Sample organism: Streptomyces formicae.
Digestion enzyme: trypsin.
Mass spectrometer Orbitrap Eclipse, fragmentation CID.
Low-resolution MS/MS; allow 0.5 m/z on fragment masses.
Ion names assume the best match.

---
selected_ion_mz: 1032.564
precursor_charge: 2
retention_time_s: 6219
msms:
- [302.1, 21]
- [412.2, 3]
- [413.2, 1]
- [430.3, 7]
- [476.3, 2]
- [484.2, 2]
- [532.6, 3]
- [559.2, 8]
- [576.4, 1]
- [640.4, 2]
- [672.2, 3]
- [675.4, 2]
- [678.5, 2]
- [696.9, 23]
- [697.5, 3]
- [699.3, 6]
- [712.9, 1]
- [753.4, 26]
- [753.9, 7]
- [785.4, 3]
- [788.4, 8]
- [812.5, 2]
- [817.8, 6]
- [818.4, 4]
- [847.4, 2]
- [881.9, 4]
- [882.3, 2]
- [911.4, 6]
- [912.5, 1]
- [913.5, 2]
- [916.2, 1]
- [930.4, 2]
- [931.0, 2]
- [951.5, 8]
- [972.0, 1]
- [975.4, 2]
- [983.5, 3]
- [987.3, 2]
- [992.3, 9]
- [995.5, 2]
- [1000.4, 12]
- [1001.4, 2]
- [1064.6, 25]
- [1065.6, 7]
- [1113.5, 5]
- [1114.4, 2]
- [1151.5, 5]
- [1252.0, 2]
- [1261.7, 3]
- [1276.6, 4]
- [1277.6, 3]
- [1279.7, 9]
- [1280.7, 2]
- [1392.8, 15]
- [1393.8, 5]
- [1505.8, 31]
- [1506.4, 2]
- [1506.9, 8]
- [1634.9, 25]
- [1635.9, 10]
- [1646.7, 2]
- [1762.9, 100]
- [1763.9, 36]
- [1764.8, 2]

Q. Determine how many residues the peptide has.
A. Peptide length = 16 residues.

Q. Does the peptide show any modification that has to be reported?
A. Yep: a TMTpro tag on the N-terminus.

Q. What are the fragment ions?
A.
- 302.1: y3
- 430.3: y4
- 559.2: y5
- 672.2: y6
- 785.4: y7
- 913.5: y8
- 1000.4: y9
- 1113.5: y10
- 1276.6: y11
- 675.4: b4
- 788.4: b5
- 951.5: b6
- 1064.6: b7
- 1151.5: b8
- 1279.7: b9
- 1392.8: b10
- 1505.8: b11
- 1634.9: b12
- 1762.9: b13
- 412.2: y4-H2O
- 983.5: y9-NH3
- 1261.7: b9-H2O
- 1001.4: y9 M+1
- 1065.6: b7 M+1
- 1114.4: y10 M+1
- 1277.6: y11 M+1
- 1280.7: b9 M+1
- 1393.8: b10 M+1
- 1635.9: b12 M+1
- 1763.9: b13 M+1

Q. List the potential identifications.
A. (+304.21)-LGEALYISQLIEQPEG (99%)

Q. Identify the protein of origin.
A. Bacterioferritin (KY5_2097, A0A291Q6J8), residues 144 to 159.

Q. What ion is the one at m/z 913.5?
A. The signal at m/z 913.5 corresponds to y8, namely the last 8 residues (QLIEQPEG), charge 1+.

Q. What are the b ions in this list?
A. b4, b5, b6, b7, b8, b9, b10, b11, b12 and b13.